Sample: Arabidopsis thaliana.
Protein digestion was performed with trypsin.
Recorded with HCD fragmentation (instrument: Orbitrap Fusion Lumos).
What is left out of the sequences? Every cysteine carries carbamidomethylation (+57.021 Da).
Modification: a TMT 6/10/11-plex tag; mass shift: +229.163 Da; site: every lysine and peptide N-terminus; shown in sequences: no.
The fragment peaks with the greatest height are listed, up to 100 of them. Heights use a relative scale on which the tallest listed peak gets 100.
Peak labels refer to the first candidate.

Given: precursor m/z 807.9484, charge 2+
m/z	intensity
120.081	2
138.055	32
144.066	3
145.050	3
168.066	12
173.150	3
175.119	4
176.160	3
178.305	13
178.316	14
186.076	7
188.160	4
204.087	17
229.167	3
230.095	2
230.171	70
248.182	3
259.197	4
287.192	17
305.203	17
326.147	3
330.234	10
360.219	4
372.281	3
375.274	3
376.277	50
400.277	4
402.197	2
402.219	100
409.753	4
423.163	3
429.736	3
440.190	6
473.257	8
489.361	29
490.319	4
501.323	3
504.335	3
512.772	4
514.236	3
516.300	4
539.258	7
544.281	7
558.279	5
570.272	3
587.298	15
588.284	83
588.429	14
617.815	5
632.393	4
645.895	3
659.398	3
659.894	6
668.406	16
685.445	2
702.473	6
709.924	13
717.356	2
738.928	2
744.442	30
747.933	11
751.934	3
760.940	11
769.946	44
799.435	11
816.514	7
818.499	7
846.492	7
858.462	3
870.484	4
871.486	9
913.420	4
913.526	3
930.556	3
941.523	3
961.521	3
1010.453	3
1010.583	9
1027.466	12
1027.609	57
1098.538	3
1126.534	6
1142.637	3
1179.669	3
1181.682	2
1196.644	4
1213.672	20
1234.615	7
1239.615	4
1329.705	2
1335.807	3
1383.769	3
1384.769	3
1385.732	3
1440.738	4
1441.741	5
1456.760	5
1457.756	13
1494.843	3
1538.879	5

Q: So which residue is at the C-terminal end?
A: It is lysine (K).

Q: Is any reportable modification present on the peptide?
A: Yes (deamidation on N2).

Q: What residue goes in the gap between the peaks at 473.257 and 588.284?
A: Observed 115.027, residue mass 115.027, matched to aspartate (D).

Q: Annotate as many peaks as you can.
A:
- whole tag, 230.17
- a1+, 259.20
- b1+, 287.19
- internal-PNN, 326.15
- y1+, 376.28
- b2+, 402.22
- internal-PNNN, 440.19
- b3+, 473.26
- y2+, 489.36
- internal-PNNNV, 539.26
- b4-H2O+, 570.27
- b4+, 588.28
- y3+, 588.43
- y4-NH3+, 685.45
- y4+, 702.47
- precursor-NH3++, 799.44
- y5+, 816.51
- b7+, 913.42
- y6-NH3+, 913.53
- y6+, 930.56
- y7-NH3+, 1010.58
- b8+, 1027.47
- y7+, 1027.61
- a9+, 1098.54
- b9+, 1126.53
- y8+, 1142.64
- y9-NH3+, 1196.64
- y9+, 1213.67
- b10+, 1239.62

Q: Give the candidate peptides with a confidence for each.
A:
- GN[+0.9840]ADPNNNVLK | 99%